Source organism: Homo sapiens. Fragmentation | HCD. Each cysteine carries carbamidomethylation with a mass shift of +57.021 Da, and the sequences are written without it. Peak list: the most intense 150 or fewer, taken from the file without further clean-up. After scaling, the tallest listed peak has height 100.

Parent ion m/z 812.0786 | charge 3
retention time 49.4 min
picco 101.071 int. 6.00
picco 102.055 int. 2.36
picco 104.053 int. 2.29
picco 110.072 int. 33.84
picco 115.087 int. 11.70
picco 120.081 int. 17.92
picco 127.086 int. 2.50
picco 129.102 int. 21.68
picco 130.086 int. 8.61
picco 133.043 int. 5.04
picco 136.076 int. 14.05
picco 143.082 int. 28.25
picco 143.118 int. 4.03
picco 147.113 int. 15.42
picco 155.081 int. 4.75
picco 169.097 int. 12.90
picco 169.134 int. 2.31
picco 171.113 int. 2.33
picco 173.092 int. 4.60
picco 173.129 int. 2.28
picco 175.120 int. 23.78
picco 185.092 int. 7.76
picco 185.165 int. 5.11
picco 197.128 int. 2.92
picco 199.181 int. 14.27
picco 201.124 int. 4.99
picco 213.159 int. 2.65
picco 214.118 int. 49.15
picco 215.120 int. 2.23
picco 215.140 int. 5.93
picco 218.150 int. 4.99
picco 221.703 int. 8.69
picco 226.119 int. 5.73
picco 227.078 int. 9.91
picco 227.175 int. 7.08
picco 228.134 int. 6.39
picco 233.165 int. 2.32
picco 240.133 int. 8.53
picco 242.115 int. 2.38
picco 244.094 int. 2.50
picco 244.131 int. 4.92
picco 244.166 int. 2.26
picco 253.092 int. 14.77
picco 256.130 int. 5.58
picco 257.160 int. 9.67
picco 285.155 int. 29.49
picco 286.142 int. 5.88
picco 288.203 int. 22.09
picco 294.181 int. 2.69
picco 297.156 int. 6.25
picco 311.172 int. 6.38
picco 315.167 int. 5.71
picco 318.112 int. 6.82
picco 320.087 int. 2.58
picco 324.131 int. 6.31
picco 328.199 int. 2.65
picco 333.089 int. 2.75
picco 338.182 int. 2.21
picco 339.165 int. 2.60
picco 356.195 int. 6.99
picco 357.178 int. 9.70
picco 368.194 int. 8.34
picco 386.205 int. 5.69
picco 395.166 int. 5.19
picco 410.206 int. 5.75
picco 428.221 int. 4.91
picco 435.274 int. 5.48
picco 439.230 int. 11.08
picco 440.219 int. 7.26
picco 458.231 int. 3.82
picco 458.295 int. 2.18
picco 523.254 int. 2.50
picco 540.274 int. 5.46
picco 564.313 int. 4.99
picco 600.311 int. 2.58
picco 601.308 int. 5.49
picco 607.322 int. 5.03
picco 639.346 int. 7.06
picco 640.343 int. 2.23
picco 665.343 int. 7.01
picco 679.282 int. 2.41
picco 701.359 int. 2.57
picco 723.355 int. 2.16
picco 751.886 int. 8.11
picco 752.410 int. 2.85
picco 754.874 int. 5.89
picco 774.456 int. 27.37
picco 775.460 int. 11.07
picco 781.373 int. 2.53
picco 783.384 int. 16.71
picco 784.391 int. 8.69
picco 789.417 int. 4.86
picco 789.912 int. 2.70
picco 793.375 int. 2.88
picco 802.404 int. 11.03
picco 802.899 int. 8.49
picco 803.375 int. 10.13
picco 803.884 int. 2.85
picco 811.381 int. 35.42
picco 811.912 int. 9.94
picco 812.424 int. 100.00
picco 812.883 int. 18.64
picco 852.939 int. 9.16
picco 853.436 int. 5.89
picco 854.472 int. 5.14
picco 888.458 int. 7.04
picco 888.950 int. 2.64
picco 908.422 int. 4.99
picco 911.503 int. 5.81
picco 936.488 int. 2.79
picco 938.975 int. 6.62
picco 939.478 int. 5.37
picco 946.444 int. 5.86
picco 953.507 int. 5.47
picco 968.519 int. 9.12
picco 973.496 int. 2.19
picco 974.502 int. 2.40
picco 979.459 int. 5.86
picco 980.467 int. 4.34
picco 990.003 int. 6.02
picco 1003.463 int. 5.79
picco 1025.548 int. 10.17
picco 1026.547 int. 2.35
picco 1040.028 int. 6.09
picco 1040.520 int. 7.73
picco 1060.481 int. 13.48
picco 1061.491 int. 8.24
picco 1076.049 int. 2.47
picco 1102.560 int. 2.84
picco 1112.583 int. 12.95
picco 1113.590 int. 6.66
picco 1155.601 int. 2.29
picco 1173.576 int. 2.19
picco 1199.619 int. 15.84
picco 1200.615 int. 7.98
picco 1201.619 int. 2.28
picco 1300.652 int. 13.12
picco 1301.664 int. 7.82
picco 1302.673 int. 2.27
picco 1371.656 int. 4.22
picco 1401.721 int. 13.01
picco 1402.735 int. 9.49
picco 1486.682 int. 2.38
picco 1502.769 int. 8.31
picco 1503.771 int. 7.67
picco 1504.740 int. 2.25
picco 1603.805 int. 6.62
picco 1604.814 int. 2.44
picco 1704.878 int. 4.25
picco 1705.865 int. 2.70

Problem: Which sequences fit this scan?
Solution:
#1 AAAAATTTATTTTTSSGGHPLEFLR (prob. 99%)

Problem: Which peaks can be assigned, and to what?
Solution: 175.12 -> y1 | 288.20 -> y2 | 435.27 -> y3 | 564.31 -> y4 | 774.46 -> y6 | 911.50 -> y7 | 968.52 -> y8 | 1025.55 -> y9 | 1112.58 -> y10 | 1199.62 -> y11 | 600.31 -> y11++ | 1300.65 -> y12 | 1401.72 -> y13 | 701.36 -> y13++ | 1502.77 -> y14 | 751.89 -> y14++ | 1603.81 -> y15 | 802.40 -> y15++ | 1704.88 -> y16 | 852.94 -> y16++ | 888.46 -> y17++ | 938.98 -> y18++ | 1040.03 -> y20++ | 143.08 -> b2 | 214.12 -> b3 | 285.16 -> b4 | 356.20 -> b5 | 1102.56 -> y22-NH3++ | 1173.58 -> y24-NH3++ | 338.18 -> b5-H2O | 439.23 -> b6-H2O | 540.27 -> b7-H2O | 115.09 -> a2 | 257.16 -> a4 | 328.20 -> a5 | 155.08 -> internal AT-H2O | 173.09 -> internal AT | 226.12 -> internal AAT-H2O | 244.13 -> internal AAT | 315.17 -> internal AAAT | 102.06 -> imm. E | 110.07 -> imm. H | 120.08 -> imm. F | 215.12 -> b3 iso1 | 775.46 -> y6 iso1 | 802.90 -> y15++ iso1 | 853.44 -> y16++ iso1 | 939.48 -> y18++ iso1 | 1026.55 -> y9 iso1 | 1113.59 -> y10 iso1 | 1200.62 -> y11 iso1 | 1201.62 -> y11 iso2 | 1301.66 -> y12 iso1 | 1302.67 -> y12 iso2 | 1402.74 -> y13 iso1 | 1503.77 -> y14 iso1 | 1604.81 -> y15 iso1

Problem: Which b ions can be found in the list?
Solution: b2, b3, b4 and b5.

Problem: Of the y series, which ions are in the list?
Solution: y1, y2, y3, y4, y6, y7, y8, y9, y10, y11, y12, y13, y14, y15, y16, y17, y18 and y20.

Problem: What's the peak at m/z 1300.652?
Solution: The ion y12 accounts for m/z 1300.652: the last 12 residues (TSSGGHPLEFLR), charge 1+.